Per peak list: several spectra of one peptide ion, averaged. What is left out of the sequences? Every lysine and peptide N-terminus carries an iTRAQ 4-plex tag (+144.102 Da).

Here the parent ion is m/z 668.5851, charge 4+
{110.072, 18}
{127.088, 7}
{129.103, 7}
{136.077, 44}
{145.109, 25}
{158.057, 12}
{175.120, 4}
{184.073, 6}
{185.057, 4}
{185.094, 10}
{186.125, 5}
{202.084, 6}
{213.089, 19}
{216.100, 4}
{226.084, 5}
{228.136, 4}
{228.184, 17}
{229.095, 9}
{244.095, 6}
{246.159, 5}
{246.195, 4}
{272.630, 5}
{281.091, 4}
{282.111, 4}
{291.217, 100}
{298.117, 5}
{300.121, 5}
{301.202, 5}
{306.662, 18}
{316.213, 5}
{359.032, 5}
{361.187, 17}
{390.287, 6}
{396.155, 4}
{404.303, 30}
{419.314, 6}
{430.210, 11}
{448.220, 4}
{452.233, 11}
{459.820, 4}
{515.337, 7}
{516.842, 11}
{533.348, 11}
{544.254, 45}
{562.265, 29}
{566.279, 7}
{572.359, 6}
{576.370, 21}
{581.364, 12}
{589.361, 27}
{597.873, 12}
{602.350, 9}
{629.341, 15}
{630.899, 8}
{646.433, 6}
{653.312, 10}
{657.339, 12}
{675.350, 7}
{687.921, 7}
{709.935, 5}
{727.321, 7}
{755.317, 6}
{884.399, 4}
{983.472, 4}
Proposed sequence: TDSNIPDS(+79.97)NENVENKIEIK
Match probability: 75%
Competing matches: TDS(+79.97)NIPDSNENVENKIEIK (prob. 25%)
Explained peaks for the first candidate: 291.22 = y1, 544.25 = b4-H2O, 404.30 = y2, 562.27 = b4, 145.11 = tag ion, 213.09 = internal-PD, 361.19 = b2, 657.34 = b5-H2O, 581.36 = y7++, 430.21 = b3-H2O, 533.35 = y3, 516.84 = y6++, 185.09 = internal-PD-CO, 630.90 = y8++, 687.92 = y9++, 675.35 = b5, 515.34 = y3-H2O, 244.10 = internal-NE, 202.08 = internal-SN, 572.36 = y7-H2O++, 646.43 = y4, 184.07 = internal-SN-H2O, 226.08 = internal-NE-H2O, 246.16 = b1, 228.14 = internal-NI, 459.82 = y5++, 448.22 = b3, 216.10 = internal-NE-CO

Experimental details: Sample source (organism): Plasmodium falciparum. Frag. method: HCD.